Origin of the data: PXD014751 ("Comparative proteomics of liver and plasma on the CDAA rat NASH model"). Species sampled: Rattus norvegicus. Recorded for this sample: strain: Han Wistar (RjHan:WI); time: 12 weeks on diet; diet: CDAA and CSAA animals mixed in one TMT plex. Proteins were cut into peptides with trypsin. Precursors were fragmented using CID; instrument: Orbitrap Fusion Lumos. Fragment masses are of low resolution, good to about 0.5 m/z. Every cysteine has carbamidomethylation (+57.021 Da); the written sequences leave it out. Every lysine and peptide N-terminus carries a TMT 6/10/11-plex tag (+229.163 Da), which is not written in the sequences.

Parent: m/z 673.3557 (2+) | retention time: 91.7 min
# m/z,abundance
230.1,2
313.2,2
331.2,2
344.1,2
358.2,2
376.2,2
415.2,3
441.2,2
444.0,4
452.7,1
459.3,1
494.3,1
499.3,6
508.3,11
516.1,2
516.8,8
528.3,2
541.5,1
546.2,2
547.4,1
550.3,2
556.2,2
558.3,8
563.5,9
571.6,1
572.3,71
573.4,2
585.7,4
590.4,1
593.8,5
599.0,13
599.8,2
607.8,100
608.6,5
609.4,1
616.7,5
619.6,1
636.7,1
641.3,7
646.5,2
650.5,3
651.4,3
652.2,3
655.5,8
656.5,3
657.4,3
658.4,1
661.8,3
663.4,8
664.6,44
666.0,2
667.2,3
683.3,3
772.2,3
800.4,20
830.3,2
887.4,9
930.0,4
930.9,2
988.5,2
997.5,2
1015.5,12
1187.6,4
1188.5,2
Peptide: QGTFHSQQAL, 0.99
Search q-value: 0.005; Measured neutral mass: 1344.697 Da; Specificity: one end was not made by the enzyme
Interpreted peaks: [(331.2, "y3 +QAL"), (459.3, "y4 +Q"), (546.2, "y5 +S"), (683.3, "y6 +H"), (415.2, "b2 +QG"), (663.4, "b4 +TF"), (800.4, "b5 +H"), (887.4, "b6 +S"), (1015.5, "b7 +Q"), (508.3, "b7++"), (572.3, "b8++ +Q"), (607.8, "b9++ +A"), (313.2, "y3-H2O"), (499.3, "b3-NH3"), (563.5, "b8-H2O++"), (599.0, "b9-H2O++"), (664.6, "precursor-H2O++")]